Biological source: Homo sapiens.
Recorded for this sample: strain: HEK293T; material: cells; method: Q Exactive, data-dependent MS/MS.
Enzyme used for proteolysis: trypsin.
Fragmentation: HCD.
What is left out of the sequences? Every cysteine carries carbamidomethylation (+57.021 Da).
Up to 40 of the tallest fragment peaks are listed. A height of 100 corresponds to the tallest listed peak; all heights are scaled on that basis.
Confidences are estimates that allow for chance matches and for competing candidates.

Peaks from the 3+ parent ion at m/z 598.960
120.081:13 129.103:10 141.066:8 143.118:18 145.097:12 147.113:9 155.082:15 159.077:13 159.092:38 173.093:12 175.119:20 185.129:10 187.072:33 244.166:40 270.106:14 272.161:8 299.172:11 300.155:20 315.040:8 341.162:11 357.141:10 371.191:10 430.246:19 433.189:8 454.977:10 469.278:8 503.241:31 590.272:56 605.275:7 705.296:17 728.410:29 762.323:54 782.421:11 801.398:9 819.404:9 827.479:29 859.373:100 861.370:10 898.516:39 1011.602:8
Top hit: ATWYTLTVPGDSPCAR
Probability: 90%
Chemical formula: C79H119N21O25S
Calculated mass: 1793.8407 Da
Intensity explained: 49%
Bond coverage: 7 of 15
From protein: Rab9 effector protein with kelch motifs (RABEPK, Q7Z6M1)
Organism: Homo sapiens
Order not fixed by the main ion series: A1-T2, W3-V8, P13-A15
Peak assignments: 175.119 y1 | 503.241 y4 | 590.272 y5 | 705.296 y6 | 762.323 y7 | 859.373 y8 | 173.093 b2 | 155.082 b2-H2O | 341.162 b3-H2O | 605.275 b5-H2O | 819.404 b7-H2O | 145.097 a2 | 357.141 internal PGDS | 159.092 imm(W)